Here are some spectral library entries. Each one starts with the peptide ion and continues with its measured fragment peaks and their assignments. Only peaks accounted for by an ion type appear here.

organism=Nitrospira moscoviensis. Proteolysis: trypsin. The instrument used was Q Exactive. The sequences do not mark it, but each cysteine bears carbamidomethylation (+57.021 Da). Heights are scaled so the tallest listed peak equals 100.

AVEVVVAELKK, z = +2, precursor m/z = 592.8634
1. 84.045,1 = immonium E-H2O
2. 84.081,4 = immonium K-NH3
3. 86.097,2 = immonium L/I
4. 102.055,6 = immonium E
5. 129.102,23 = y1-H2O
6. 130.086,4 = y1-NH3
7. 143.117,100 = a2
8. 147.112,6 = y1
9. 171.112,77 = b2
10. 171.147,4 = VV-CO internal
11. 199.143,6 = VV internal
12. 201.086,3 = AE internal
13. 201.122,17 = VE-CO internal
14. 211.106,2 = VE-H2O internal
15. 229.117,16 = VE internal
16. 242.185,8 = LK internal
17. 257.196,3 = y2-H2O
18. 270.179,3 = VVA internal
19. 272.159,1 = a3
20. 275.206,12 = y2
21. 298.211,1 = VVV internal
22. 300.154,46 = b3
23. 310.174,5 = VEV-H2O internal
24. 314.169,5 = AEL internal
25. 328.184,8 = VEV internal
26. 344.220,2 = y6 2+
27. 369.247,1 = VVVA internal
28. 371.228,5 = a4
29. 385.242,2 = y7-NH3 2+
30. 388.290,11 = y3
31. 393.754,3 = y7 2+
32. 399.221,23 = b4
33. 413.236,6 = VAEL internal
34. 427.252,2 = VEVV internal
35. 470.295,2 = a5
36. 480.279,3 = b5-H2O
37. 498.289,8 = b5
38. 498.806,5 = y9-H2O 2+
39. 507.811,2 = y9 2+
40. 517.332,6 = y4
41. 588.368,17 = y5
42. 687.436,22 = y6
43. 786.504,29 = y7
44. 885.571,15 = y8
45. 996.598,3 = y9-H2O
46. 1014.613,19 = y9
Probability: 0.99

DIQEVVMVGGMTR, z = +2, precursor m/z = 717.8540
1. 101.071,28 = immonium Q
2. 104.053,25 = immonium M
3. 158.091,15 = y1-NH3
4. 175.118,48 = y1
5. 201.122,100 = a2
6. 229.117,36 = b2
7. 276.168,26 = y2
8. 357.174,39 = b3
9. 486.214,50 = b4
10. 521.245,53 = y5
11. 620.309,29 = y6
12. 751.355,69 = y7
13. 850.424,77 = y8
14. 1078.523,22 = y10
Probability: 0.99

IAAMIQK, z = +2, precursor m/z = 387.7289
1. 84.081,11 = immonium K-NH3
2. 86.097,100 = immonium L/I
3. 101.071,3 = immonium Q
4. 104.053,6 = immonium M
5. 129.102,11 = y1-H2O
6. 130.086,3 = y1-NH3
7. 147.112,4 = y1
8. 157.133,12 = a2
9. 185.128,10 = b2
10. 257.160,6 = y2-H2O
11. 258.143,8 = y2-NH3
12. 274.120,8 = AAM internal
13. 275.170,8 = y2
14. 316.167,3 = AMI internal
15. 519.298,2 = y4
16. 590.332,5 = y5
17. 661.366,4 = y6
Probability: 0.99